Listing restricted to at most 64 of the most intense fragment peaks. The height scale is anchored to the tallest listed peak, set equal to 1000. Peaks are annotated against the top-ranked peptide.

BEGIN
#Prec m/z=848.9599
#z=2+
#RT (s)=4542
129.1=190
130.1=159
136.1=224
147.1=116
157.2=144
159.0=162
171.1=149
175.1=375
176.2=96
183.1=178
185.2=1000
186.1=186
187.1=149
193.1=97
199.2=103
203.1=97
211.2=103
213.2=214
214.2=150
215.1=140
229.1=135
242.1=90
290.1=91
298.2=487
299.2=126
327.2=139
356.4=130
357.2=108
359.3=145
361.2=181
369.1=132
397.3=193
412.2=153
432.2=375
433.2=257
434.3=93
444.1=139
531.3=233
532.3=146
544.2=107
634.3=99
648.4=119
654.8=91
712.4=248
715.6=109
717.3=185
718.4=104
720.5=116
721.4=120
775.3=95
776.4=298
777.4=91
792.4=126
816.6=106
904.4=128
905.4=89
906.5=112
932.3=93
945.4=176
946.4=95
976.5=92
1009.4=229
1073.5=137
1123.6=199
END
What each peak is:
- 157.2: a2 or y1-H2O
- 175.1: y1
- 185.2: b2
- 298.2: b3
- 397.3: b4
- 721.4: b7
- 776.4: y6
- 777.4: y6 13C
- 792.4: b8
- 905.4: y7
- 976.5: y8
- 1073.5: y9
Assignment: AIIVLNPAEPPM(ox)IM(ox)R
Confidence: 0.99
Alternative assignments: -
Elemental formula: C75H129N19O21S2
Calculated mass: 1695.9052 Da
Error: +0.0 ppm
Intensity explained: 29%
Bonds covered: 8 of 14
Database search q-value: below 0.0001
Protein match: Acetaldehyde dehydrogenase 2 (mhpF, A0R4S7)
Position in protein: 189-203
Protein's organism: Mycolicibacterium smegmatis
Measured neutral mass: 1695.905 Da
Order taken from the database: A1-I2, L5-N6, P10-M14

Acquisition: Sampled organism(s): Mycolicibacterium smegmatis. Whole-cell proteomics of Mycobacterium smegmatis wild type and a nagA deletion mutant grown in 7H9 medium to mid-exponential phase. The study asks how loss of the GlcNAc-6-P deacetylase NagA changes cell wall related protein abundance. Conditions of this sample: material: whole cells; medium: Middlebrook 7H9; time: mid-exponential phase (OD600 0.8); genotype: nagA deletion mutant. Protease for the digest: trypsin. The experiment used Orbitrap Fusion as its mass spectrometer. Fragment m/z values are accurate only to about 0.5.